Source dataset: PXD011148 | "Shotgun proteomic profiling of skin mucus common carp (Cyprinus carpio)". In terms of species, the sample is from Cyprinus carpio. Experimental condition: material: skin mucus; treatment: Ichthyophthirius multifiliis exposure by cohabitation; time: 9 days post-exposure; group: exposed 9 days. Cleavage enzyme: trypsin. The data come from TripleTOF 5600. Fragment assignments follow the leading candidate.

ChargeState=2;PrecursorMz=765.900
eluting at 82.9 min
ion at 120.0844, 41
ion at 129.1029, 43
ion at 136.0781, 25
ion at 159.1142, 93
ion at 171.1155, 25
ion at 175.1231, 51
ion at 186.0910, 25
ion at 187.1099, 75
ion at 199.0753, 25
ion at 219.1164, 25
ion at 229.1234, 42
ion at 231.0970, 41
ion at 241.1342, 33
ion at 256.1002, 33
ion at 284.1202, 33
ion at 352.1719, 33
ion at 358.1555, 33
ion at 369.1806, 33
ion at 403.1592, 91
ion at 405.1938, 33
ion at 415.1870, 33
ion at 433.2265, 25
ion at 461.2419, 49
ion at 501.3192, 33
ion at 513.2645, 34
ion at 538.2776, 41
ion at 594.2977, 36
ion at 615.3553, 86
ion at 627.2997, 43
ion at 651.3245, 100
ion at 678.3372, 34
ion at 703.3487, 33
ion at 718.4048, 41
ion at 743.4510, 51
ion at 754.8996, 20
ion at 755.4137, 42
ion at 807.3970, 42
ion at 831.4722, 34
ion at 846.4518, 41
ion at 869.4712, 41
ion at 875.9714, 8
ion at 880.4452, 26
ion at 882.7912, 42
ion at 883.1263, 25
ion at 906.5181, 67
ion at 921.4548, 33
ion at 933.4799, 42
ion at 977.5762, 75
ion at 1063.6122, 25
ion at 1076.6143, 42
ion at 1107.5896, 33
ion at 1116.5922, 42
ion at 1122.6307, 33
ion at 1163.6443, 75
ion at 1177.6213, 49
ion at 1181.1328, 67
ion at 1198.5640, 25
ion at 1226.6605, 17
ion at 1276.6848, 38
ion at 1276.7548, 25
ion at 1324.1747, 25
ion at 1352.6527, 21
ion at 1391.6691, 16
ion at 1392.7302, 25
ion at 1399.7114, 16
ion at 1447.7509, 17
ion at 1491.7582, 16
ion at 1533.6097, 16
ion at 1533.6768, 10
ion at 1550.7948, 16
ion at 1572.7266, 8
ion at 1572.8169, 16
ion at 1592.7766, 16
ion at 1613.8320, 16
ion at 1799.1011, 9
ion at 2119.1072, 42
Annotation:
immonium Y	136.08
b2+	231.10
y6+	743.45
y7+	906.52
y9+	1076.61
y10+	1163.64
ID: TEHSGLYVLQIDR
How sure: 0.90
Modified residues: none; Calculated mass: 1529.7838 Da; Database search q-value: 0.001; Precursor neutral mass: 1529.785 Da; Stretches of unproven order: T1-E2, G5-L6, V8-R13